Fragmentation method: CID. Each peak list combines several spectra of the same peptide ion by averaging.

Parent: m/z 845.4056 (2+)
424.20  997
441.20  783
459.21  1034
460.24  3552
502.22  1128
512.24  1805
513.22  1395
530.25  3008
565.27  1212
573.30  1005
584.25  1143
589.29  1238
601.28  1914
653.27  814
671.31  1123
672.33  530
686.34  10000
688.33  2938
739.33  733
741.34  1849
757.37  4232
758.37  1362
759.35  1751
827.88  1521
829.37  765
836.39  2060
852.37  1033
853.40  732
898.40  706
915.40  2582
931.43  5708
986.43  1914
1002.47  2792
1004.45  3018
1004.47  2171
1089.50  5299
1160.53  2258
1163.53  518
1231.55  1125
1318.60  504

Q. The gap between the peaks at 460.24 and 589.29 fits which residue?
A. The step is 129.05; glutamate (E) has residue mass 129.04 and matches it.

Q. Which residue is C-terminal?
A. R (arginine).

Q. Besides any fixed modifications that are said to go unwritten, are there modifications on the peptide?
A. Nope.

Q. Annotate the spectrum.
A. 460.24 y4; 589.29 y5 +E; 686.34 y6 +P; 757.37 y7 +A; 931.43 y9 +SS; 1002.47 y10 +A; 1089.50 y11 +S; 1160.53 y12 +A; 1231.55 y13 +A; 1318.60 y14 +S; 459.21 b5; 530.25 b6 +A; 601.28 b7 +A; 688.33 b8 +S; 759.35 b9 +A; 1004.47 b12 +SSA; 441.20 b5-H2O; 512.24 b6-H2O; 513.22 b6-NH3; 584.25 b7-NH3; 741.34 b9-H2O; 915.40 b11-H2O; 986.43 b12-H2O; 573.30 a7; 836.39 precursor-H2O++; 758.37 y7 13C

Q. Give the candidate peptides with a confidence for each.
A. VNASSAASASSAPEPTSR
Assignment confidence: secure, 99%

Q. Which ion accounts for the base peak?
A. m/z 686.34 is assigned as y6, that is, the last 6 residues (PEPTSR), charge 1+.